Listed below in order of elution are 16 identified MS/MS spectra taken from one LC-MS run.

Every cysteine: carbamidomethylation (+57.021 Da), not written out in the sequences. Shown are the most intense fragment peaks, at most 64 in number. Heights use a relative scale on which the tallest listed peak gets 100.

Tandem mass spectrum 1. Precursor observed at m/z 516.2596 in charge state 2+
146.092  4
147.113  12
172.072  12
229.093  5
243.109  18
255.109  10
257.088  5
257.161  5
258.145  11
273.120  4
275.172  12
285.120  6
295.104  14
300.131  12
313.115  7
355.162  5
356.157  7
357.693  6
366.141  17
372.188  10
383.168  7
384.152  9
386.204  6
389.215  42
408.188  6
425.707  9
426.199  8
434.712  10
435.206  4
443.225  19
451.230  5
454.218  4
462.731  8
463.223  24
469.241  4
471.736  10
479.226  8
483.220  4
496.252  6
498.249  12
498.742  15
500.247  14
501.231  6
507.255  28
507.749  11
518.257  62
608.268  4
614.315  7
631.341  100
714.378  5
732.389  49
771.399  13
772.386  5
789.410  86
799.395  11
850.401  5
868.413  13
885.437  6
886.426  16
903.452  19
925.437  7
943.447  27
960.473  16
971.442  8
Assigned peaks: 147.113 is y1 | 275.172 is y2 | 389.215 is y3 | 518.257 is y4 | 631.341 is y5 | 732.389 is y6 | 789.410 is y7 | 903.452 is y8 | 960.473 is y9 | 243.109 is b3 | 300.131 is b4 | 257.161 is y2-H2O | 258.145 is y2-NH3 | 372.188 is y3-NH3 | 500.247 is y4-H2O | 501.231 is y4-NH3 | 614.315 is y5-NH3 | 714.378 is y6-H2O | 357.693 is y6-H2O++ | 771.399 is y7-H2O | 772.386 is y7-NH3 | 386.204 is y7-H2O++ | 885.437 is y8-H2O | 886.426 is y8-NH3 | 443.225 is y8-H2O++ | 943.447 is y9-NH3 | 471.736 is y9-H2O++ | 383.168 is b5-H2O | 384.152 is b5-NH3 | 496.252 is b6-H2O | 507.255 is prec-H2O++ | 507.749 is prec-NH3++ | 172.072 is int. GN | 229.093 is int. GNG | 255.109 is int. NGT-H2O | 273.120 is int. NGT
Interpretation: AGNGTLENQK (near certain, 99%)
From protein: Nuclear factor of activated T-cells 5 (NFAT5, O94916)

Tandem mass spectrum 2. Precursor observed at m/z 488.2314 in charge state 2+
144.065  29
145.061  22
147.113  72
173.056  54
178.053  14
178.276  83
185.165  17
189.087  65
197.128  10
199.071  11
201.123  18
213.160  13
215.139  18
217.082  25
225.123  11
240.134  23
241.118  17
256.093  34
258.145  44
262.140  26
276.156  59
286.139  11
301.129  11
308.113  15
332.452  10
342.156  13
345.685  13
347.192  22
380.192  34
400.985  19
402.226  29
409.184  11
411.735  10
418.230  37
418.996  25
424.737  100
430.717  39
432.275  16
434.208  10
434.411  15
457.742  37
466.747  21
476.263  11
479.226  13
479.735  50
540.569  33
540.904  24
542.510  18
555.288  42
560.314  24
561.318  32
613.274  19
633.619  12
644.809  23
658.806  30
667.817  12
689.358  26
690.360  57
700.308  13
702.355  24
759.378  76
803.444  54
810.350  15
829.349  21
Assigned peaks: 147.113 is y1 | 276.156 is y2 | 347.192 is y3 | 418.230 is y4 | 555.288 is y5 | 702.355 is y6 | 759.378 is y7 | 380.192 is y7++ | 430.717 is y8++ | 217.082 is b2 | 700.308 is b7 | 829.349 is b8 | 258.145 is y2-H2O | 199.071 is b2-H2O | 256.093 is b3-H2O | 189.087 is a2 | 479.226 is prec-H2O++ | 342.156 is int. GFH | 409.184 is int. HAAE
Interpretation: DTGFHAAEK (near certain, 99%)
From protein: Protein FAM161A (FAM161A, Q3B820)

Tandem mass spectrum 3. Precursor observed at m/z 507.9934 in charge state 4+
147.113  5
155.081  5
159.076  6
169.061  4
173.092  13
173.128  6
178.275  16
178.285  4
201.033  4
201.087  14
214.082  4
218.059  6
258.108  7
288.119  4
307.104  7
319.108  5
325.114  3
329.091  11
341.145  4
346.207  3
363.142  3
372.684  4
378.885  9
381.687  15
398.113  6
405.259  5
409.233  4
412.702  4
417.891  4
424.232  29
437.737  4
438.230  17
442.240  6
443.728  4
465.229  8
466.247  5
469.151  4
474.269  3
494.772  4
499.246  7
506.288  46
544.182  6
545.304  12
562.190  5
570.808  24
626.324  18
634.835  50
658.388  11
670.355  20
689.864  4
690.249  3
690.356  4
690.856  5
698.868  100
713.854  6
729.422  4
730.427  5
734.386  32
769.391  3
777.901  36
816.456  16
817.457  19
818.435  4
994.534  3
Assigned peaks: 147.113 is y1 | 817.457 is y7 | 409.233 is y7++ | 506.288 is y9++ | 570.808 is y10++ | 634.835 is y11++ | 670.355 is y12++ | 698.868 is y13++ | 466.247 is y13+++ | 734.386 is y14++ | 777.901 is y15++ | 258.108 is b3 | 562.190 is b6 | 690.249 is b8 | 994.534 is y9-NH3 | 626.324 is y11-NH3++ | 689.864 is y13-H2O++ | 690.356 is y13-NH3++ | 769.391 is y15-NH3++ | 544.182 is b6-H2O | 159.076 is int. SA | 218.059 is int. GC | 319.108 is int. CSA | 690.856 is y13-NH3++ isotope
Interpretation: GAEGCSAGAQEPPRASRAEK (near certain, 99%)
From protein: Protein Shroom2 (SHROOM2, Q13796)
Probably mixed in: AESALAQQAK [z=2] - 201.087 is b2 | 288.119 is b3 | 346.207 is y3 | 474.269 is y4 | 545.304 is y5 | 658.388 is y6 | 729.422 is y7 | 816.456 is y8

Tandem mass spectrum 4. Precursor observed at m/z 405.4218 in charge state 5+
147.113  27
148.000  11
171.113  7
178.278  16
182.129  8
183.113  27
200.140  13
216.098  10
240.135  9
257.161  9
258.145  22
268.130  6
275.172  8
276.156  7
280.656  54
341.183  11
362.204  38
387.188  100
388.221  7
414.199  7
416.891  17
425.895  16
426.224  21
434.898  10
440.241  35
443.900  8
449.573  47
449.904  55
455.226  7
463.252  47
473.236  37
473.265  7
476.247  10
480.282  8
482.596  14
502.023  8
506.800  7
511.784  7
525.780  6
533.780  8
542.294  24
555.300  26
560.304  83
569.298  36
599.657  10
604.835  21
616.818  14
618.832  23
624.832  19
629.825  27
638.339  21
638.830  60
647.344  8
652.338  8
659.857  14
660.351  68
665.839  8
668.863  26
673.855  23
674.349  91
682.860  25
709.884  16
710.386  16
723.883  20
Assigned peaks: 147.113 is y1 | 275.172 is y2 | 362.204 is y3 | 463.252 is y4 | 560.304 is y5 | 280.656 is y5++ | 647.344 is b12++ | 682.860 is b13++ | 257.161 is y2-H2O | 258.145 is y2-NH3 | 542.294 is y5-H2O | 638.339 is b12-H2O++ | 638.830 is b12-NH3++ | 673.855 is b13-H2O++ | 674.349 is b13-NH3++ | 723.883 is b14-NH3++ | 200.140 is a2 | 216.098 is int. GGT | 414.199 is int. PTSQ
Interpretation: QVSVHRSQRGGTAVPTSQK (very likely, 90%)
From protein: Mitochondrial import inner membrane translocase subunit Tim21 (TIMM21, Q9BVV7)

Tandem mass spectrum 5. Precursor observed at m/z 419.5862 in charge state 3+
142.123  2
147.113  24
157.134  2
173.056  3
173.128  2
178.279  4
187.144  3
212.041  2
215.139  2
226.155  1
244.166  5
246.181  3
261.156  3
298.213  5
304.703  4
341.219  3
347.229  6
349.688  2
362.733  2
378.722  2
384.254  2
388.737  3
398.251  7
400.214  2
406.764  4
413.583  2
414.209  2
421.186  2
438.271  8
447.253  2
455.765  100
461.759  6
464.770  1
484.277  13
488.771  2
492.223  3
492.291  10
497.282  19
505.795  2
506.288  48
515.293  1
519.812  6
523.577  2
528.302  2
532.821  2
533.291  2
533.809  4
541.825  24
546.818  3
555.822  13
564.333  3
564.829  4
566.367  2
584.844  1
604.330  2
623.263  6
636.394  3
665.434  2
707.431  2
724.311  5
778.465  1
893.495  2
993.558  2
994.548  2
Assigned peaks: 147.113 is y1 | 246.181 is y2 | 347.229 is y3 | 533.291 is y5 | 604.330 is y6 | 362.733 is b7++ | 398.251 is b8++ | 455.765 is b9++ | 506.288 is b10++ | 555.822 is b11++ | 528.302 is y10-NH3++ | 584.844 is y11-NH3++ | 636.394 is b6-NH3 | 707.431 is b7-NH3 | 778.465 is b8-NH3 | 893.495 is b9-NH3 | 447.253 is b9-NH3++ | 993.558 is b10-H2O | 994.548 is b10-NH3 | 497.282 is b10-H2O++ | 546.818 is b11-H2O++ | 157.134 is a2 | 413.583 is prec-H2O+++
Interpretation: AIRRGVAADTVK (near certain, 99%)
From protein: IQ motif containing GTPase activating protein 3 (Iqgap3, F8VQ29)

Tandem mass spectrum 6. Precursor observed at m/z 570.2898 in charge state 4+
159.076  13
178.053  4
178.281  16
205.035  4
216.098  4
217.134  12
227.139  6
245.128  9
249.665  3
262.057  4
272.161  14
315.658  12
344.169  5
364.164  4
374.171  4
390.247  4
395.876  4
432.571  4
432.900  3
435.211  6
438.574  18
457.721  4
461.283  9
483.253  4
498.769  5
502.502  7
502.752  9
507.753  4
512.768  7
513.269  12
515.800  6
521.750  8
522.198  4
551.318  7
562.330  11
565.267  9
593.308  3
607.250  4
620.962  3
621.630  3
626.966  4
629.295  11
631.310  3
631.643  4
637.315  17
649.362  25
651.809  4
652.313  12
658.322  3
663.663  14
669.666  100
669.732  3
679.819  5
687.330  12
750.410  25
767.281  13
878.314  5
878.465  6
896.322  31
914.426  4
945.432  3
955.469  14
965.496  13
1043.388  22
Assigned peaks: 390.247 is y3 | 461.283 is y4 | 562.330 is y5 | 649.362 is y6 | 750.410 is y7 | 878.465 is y8 | 965.496 is y9 | 483.253 is y9++ | 955.469 is y18++ | 637.315 is y18+++ | 669.666 is y19+++ | 502.502 is y19++++ | 159.076 is b2 | 272.161 is b3 | 216.098 is int. SQ | 502.752 is y19++++ isotope
Interpretation: TGLPPSRNSTSSQSQTSTASRK (near certain, 99%)

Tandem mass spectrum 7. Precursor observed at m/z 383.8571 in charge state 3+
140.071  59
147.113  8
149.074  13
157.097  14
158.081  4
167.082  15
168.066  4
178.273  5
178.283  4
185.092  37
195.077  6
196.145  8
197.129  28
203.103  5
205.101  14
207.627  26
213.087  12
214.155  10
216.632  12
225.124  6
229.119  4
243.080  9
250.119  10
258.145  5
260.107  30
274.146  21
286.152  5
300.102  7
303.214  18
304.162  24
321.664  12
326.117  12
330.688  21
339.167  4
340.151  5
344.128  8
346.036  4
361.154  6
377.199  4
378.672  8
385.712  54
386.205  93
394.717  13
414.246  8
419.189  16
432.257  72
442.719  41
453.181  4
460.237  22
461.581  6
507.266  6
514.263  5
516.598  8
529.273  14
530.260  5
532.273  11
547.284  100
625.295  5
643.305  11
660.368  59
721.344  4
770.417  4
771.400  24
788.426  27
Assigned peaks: 147.113 is y1 | 303.214 is y2 | 432.257 is y3 | 216.632 is y3++ | 547.284 is y4 | 274.146 is y4++ | 660.368 is y5 | 330.688 is y5++ | 788.426 is y6 | 394.717 is y6++ | 460.237 is y7++ | 414.246 is y3-H2O | 207.627 is y3-H2O++ | 529.273 is y4-H2O | 530.260 is y4-NH3 | 770.417 is y6-H2O | 771.400 is y6-NH3 | 385.712 is y6-H2O++ | 386.205 is y6-NH3++ | 213.087 is b2-H2O | 344.128 is b3-H2O | 203.103 is a2 | 229.119 is int. ID | 260.107 is int. MQ | 286.152 is int. ER | 361.154 is int. TMQ | 514.263 is int. IDER
Interpretation: ETMQIDERK (near certain, 99%)
From protein: Pre-mRNA-splicing factor SLU7 (SLU7, O95391)

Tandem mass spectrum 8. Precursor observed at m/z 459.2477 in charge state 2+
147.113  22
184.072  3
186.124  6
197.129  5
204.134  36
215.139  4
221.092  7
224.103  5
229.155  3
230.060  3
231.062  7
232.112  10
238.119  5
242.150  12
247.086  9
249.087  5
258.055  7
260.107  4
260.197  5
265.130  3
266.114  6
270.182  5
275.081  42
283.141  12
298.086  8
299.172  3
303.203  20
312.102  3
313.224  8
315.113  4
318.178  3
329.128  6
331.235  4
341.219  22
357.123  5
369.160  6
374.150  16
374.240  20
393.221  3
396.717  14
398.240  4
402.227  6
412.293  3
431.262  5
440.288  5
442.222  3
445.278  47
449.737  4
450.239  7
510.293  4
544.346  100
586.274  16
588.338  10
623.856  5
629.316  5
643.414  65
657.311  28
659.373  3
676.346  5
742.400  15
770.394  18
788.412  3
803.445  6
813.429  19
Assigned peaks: 147.113 is y1 | 204.134 is y2 | 303.203 is y3 | 374.240 is y4 | 445.278 is y5 | 544.346 is y6 | 643.414 is y7 | 803.445 is y8 | 402.227 is y8++ | 275.081 is b2 | 374.150 is b3 | 186.124 is y2-H2O | 258.055 is b2-NH3 | 357.123 is b3-NH3 | 247.086 is a2 | 450.239 is prec-H2O++ | 232.112 is int. CV-CO | 242.150 is int. VAA | 260.107 is int. CV | 270.182 is int. VVA | 299.172 is int. AAVG | 341.219 is int. VVAA
Interpretation: NCVVAAVGK (near certain, 99%)
From protein: WD repeat-containing protein 41 (WDR41, Q9HAD4)
Probably mixed in: RNWEALK [z=2] - 260.197 is y2 | 331.235 is y3 | 586.274 is b4 | 657.311 is b5 | 770.394 is b6

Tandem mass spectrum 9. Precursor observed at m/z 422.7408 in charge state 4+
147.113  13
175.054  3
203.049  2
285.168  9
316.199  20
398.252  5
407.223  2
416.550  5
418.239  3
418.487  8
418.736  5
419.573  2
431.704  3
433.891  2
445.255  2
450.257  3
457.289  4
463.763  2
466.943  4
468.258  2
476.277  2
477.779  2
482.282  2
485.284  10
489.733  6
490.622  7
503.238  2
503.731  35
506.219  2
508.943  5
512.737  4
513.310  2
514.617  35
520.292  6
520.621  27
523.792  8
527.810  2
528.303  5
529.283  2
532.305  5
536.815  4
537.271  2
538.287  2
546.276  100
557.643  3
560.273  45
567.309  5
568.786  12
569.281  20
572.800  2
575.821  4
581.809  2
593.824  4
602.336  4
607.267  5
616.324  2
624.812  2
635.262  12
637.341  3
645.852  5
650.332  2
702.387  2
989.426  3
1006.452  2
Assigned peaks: 147.113 is y1 | 702.387 is y7 | 536.815 is y10++ | 602.336 is y11++ | 645.852 is y12++ | 285.168 is b2 | 398.252 is b3 | 485.284 is b4 | 616.324 is b5 | 419.573 is b11+++ | 476.277 is b13+++ | 514.617 is b14+++ | 477.779 is y9-NH3++ | 527.810 is y10-H2O++ | 528.303 is y10-NH3++ | 593.824 is y11-NH3++ | 637.341 is y12-NH3++ | 468.258 is b4-NH3 | 407.223 is b7-NH3++ | 457.289 is a4 | 418.239 is prec-H2O++++ | 418.487 is prec-NH3++++ | 418.736 is prec-NH3++++ isotope
Interpretation: RQLSMTLRGGRGIDK (near certain, 99%)

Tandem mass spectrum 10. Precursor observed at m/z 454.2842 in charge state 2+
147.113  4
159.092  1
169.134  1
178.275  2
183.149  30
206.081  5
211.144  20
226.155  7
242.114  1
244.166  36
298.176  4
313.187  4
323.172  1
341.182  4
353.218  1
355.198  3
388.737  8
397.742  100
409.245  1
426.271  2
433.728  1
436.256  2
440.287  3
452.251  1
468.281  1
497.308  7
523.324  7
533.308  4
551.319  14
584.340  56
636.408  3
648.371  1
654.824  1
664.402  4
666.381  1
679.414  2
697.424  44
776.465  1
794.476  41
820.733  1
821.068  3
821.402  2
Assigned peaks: 147.113 is y1 | 244.166 is y2 | 440.287 is y4 | 497.308 is y5 | 584.340 is y6 | 697.424 is y7 | 794.476 is y8 | 397.742 is y8++ | 211.144 is b2 | 468.281 is b5 | 664.402 is b7 | 226.155 is y2-H2O | 679.414 is y7-H2O | 776.465 is y8-H2O | 388.737 is y8-H2O++ | 183.149 is a2 | 636.408 is a7 | 242.114 is int. SGP | 298.176 is int. PLS | 341.182 is int. SGPV | 355.198 is int. PLSG | 452.251 is int. PLSGP | 551.319 is int. PLSGPV
Interpretation: IPLSGPVPK (near certain, 99%)
From protein: Cell division cycle 7-related protein kinase (CDC7, O00311)

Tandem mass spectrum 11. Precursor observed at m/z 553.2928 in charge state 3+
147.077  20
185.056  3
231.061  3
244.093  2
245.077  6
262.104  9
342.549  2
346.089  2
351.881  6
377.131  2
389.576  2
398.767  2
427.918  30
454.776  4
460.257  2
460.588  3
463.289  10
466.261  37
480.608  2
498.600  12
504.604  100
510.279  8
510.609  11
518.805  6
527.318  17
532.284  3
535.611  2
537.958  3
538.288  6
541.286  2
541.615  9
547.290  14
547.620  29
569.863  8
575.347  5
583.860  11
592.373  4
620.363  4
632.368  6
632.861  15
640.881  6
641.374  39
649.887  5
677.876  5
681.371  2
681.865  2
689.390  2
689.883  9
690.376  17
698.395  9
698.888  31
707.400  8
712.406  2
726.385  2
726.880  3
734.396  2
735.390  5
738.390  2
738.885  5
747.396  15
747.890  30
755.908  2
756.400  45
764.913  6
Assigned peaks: 147.077 is y1 | 262.104 is y2 | 377.131 is y3 | 398.767 is b6++ | 463.289 is b7++ | 527.318 is b8++ | 583.860 is b9++ | 641.374 is b10++ | 698.888 is b11++ | 756.400 is b12++ | 244.093 is y2-H2O | 245.077 is y2-NH3 | 454.776 is b7-NH3++ | 518.805 is b8-NH3++ | 575.347 is b9-NH3++ | 632.368 is b10-H2O++ | 632.861 is b10-NH3++ | 689.883 is b11-H2O++ | 690.376 is b11-NH3++ | 747.396 is b12-H2O++ | 747.890 is b12-NH3++ | 547.290 is prec-H2O+++ | 547.620 is prec-NH3+++ | 231.061 is int. DD | 346.089 is int. DDD
Interpretation: RRRTLLEQLDDDQ (near certain, 99%)

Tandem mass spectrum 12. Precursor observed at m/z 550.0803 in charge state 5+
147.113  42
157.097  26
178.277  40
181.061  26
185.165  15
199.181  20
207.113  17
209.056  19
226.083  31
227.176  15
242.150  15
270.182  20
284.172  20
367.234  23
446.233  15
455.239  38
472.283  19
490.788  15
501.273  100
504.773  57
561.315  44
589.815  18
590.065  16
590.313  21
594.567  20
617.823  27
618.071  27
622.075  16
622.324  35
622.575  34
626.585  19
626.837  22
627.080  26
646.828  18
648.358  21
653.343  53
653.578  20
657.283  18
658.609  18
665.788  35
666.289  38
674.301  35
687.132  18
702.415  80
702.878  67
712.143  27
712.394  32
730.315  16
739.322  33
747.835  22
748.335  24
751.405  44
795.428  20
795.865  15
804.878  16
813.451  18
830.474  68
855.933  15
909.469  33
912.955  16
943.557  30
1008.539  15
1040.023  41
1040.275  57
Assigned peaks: 147.113 is y1 | 284.172 is y2 | 648.358 is y5 | 795.428 is y6 | 909.469 is y7 | 455.239 is y7++ | 1008.539 is y8 | 504.773 is y8++ | 561.315 is y9++ | 226.083 is b2-H2O | 674.301 is b11-H2O++ | 747.835 is b12-H2O++ | 748.335 is b12-H2O++ isotope
Interpretation: ENEEELERHAQFLLVNFNHIHK (very likely, 90%)

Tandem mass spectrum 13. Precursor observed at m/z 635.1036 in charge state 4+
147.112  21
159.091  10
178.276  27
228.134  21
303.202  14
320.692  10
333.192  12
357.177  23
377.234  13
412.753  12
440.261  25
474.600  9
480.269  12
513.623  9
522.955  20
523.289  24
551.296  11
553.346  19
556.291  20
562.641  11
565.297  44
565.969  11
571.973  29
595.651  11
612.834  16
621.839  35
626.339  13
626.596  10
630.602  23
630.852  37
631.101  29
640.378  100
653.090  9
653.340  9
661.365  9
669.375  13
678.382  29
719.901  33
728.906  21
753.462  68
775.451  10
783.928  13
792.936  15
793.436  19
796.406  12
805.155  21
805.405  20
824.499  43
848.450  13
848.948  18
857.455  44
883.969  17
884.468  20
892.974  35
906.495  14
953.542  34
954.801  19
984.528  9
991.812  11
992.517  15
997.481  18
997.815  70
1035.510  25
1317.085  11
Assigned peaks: 147.112 is y1 | 303.202 is y3 | 440.261 is y4 | 553.346 is y5 | 640.378 is y6 | 320.692 is y6++ | 753.462 is y7 | 377.234 is y7++ | 824.499 is y8 | 412.753 is y8++ | 953.542 is y9 | 565.297 is b10++ | 621.839 is b11++ | 678.382 is b12++ | 728.906 is b13++ | 792.936 is b14++ | 857.455 is b15++ | 571.973 is b15+++ | 892.974 is b16++ | 595.651 is b16+++ | 556.291 is b10-H2O++ | 612.834 is b11-H2O++ | 669.375 is b12-H2O++ | 719.901 is b13-H2O++ | 783.928 is b14-H2O++ | 848.450 is b15-H2O++ | 848.948 is b15-NH3++ | 883.969 is b16-H2O++ | 884.468 is b16-NH3++ | 984.528 is b18-NH3++ | 630.602 is prec-H2O++++ | 630.852 is prec-NH3++++ | 631.101 is prec-NH3++++ isotope | 793.436 is b14++ isotope
Interpretation: EAAHSNRILHLLTQEALSIHGVK (near certain, 99%)

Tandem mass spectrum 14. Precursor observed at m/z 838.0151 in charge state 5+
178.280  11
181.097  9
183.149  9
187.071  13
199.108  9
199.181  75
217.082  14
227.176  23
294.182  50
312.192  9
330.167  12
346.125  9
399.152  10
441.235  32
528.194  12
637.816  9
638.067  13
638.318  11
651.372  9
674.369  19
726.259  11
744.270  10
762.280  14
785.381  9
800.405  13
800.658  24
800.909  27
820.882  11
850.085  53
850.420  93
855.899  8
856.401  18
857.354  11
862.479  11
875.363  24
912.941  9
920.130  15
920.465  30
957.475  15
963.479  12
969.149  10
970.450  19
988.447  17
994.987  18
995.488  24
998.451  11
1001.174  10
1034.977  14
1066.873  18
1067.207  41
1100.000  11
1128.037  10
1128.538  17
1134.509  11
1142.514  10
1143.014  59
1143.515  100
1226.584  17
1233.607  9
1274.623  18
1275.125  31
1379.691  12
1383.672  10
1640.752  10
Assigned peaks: 294.182 is y2 | 862.479 is y7 | 1383.672 is y11 | 994.987 is y17++ | 1274.623 is y22++ | 850.085 is y22+++ | 1379.691 is y24++ | 920.130 is y24+++ | 1066.873 is y28+++ | 762.280 is b7 | 875.363 is b8 | 988.447 is b9 | 399.152 is b4-H2O | 528.194 is b5-H2O | 744.270 is b7-H2O | 857.354 is b8-H2O | 312.192 is int. IPT | 330.167 is int. SEI | 346.125 is int. EES | 441.235 is int. PTLE | 651.372 is int. PTLEPL | 850.420 is y22+++ isotope | 920.465 is y24+++ isotope | 995.488 is y17++ isotope | 1067.207 is y28+++ isotope | 1275.125 is y22++ isotope
Interpretation: ETGEESEIIPTLEPLPPHEVPGHQSVFMNEPRLSDFK (very likely, 90%)
From protein: Cleavage and polyadenylation specificity factor subunit 2 (CPSF2, Q9P2I0)

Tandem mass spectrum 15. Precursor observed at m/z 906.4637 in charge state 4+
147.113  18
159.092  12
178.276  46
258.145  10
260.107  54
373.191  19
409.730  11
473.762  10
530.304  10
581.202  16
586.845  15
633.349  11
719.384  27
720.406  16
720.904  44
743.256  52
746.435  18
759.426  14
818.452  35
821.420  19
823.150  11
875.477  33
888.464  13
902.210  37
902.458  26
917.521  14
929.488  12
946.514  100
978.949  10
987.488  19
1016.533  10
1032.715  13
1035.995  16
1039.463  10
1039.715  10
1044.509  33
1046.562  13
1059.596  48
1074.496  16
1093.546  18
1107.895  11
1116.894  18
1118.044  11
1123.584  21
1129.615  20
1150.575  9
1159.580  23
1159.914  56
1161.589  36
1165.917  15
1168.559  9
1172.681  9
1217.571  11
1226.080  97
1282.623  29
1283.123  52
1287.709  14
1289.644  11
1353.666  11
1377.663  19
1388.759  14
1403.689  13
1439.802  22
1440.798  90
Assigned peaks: 147.113 is y1 | 633.349 is y5 | 746.435 is y6 | 875.477 is y7 | 946.514 is y8 | 473.762 is y8++ | 1059.596 is y9 | 530.304 is y9++ | 1172.681 is y10 | 586.845 is y10++ | 1287.709 is y11 | 1388.759 is y12 | 1123.584 is y19++ | 821.420 is y21+++ | 1353.666 is y23++ | 719.384 is b6 | 818.452 is b7 | 409.730 is b7++ | 917.521 is b8 | 1046.562 is b9 | 1161.589 is b10 | 1377.663 is b12 | 987.488 is b17++ | 1044.509 is b18++ | 1118.044 is b19++ | 1168.559 is b20++ | 1226.080 is b21++ | 1282.623 is b22++ | 1116.894 is b29+++ | 1159.580 is b30+++ | 258.145 is y2-NH3 | 929.488 is y8-NH3 | 1035.995 is b18-NH3++ | 1217.571 is b21-NH3++ | 902.210 is prec-NH3++++ | 902.458 is prec-NH3++++ isotope | 1159.914 is b30+++ isotope | 1283.123 is b22++ isotope
Interpretation: SRFLSQVVEDSEPTRNQNFTDLLAELRMAQK (near certain, 99%)
From protein: Centrosomal protein of 162 kDa (CEP162, Q5TB80)

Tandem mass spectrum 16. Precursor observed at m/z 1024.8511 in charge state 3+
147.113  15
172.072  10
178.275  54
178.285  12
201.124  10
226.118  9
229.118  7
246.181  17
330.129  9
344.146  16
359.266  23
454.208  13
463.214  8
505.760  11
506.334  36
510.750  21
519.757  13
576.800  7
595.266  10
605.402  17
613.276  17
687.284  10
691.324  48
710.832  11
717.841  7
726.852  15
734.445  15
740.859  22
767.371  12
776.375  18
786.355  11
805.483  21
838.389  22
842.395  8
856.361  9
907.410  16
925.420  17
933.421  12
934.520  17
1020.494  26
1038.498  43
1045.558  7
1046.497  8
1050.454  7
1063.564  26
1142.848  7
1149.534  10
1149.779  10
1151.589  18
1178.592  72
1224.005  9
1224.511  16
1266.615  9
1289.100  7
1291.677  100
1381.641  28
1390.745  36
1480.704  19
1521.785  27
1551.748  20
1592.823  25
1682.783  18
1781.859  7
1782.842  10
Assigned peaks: 147.113 is y1 | 246.181 is y2 | 359.266 is y3 | 506.334 is y4 | 605.402 is y5 | 734.445 is y6 | 805.483 is y7 | 934.520 is y8 | 1063.564 is y9 | 1178.592 is y10 | 1291.677 is y11 | 1390.745 is y12 | 1521.785 is y13 | 1592.823 is y14 | 613.276 is b6 | 838.389 is b8 | 925.420 is b9 | 463.214 is b9++ | 1038.498 is b10 | 519.757 is b10++ | 1151.589 is b11 | 1266.615 is b12 | 1381.641 is b13 | 691.324 is b13++ | 1480.704 is b14 | 740.859 is b14++ | 1551.748 is b15 | 776.375 is b15++ | 1682.783 is b16 | 1781.859 is b17 | 1045.558 is y9-H2O | 595.266 is b6-H2O | 907.410 is b9-H2O | 454.208 is b9-H2O++ | 1020.494 is b10-H2O | 510.750 is b10-H2O++ | 767.371 is b15-H2O++ | 201.124 is int. SI | 226.118 is int. PQ | 229.118 is int. LD | 330.129 is int. DDV | 344.146 is int. LDD
Interpretation: VMAHSSPQSILDDVAMVLDEEAEVFIVK (near certain, 99%)

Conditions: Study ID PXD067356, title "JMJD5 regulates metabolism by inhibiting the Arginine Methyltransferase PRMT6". Organisms in this study: Homo sapiens and Mus musculus. Sample conditions: genotype: JMJD5 catalytically dead mutant. The digest was prepared with trypsin. Tandem mass spectra were obtained on Orbitrap Fusion Lumos by means of HCD fragmentation.